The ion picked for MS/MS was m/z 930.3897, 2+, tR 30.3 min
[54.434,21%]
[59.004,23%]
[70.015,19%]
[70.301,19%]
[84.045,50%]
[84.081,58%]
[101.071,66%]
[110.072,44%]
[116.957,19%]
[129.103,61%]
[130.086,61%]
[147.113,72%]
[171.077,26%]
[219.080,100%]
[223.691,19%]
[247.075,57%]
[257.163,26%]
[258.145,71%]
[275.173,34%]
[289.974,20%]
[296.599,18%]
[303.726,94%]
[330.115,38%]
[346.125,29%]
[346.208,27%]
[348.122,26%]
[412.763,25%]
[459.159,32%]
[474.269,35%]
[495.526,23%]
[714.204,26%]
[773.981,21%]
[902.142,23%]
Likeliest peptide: DMTEDQVHDAEDQAQK - 90%
Modifications: none
Chemical formula: C73H114N22O33S
Monoisotopic mass: 1858.7639 Da
Error: +0.5 ppm
Share of listed intensity explained: 69%
Bonds covered: 6 of 15
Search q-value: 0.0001
Protein match: Ribosome-recycling factor (frr, A0A3F3GZI4)
Location: 143-158
Neutral mass: 1858.765 Da
Order not fixed by the main ion series: D1-M2, E4-D12
Identified fragments: 147.11 y1 | 275.17 y2 | 346.21 y3 | 474.27 y4 | 247.08 b2 | 348.12 b3 | 129.10 y1-H2O | 130.09 y1-NH3 | 257.16 y2-H2O | 258.15 y2-NH3 | 330.12 b3-H2O | 459.16 b4-H2O | 219.08 a2 | 346.13 int(TED) | 84.05 Imm-E-H2O | 84.08 Imm-K-NH3 | 101.07 Imm-Q | 110.07 Imm-H

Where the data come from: The sample under study is from Fructobacillus tropaeoli. Sample details: strain: CRL 2034; material: cell-free extract; medium: MRSf; time: 24 h growth; extract: size-exclusion chromatography selenium peak fraction, trypsin digest. The digest was prepared with trypsin. Which instrument and fragmentation? Q Exactive HF and HCD.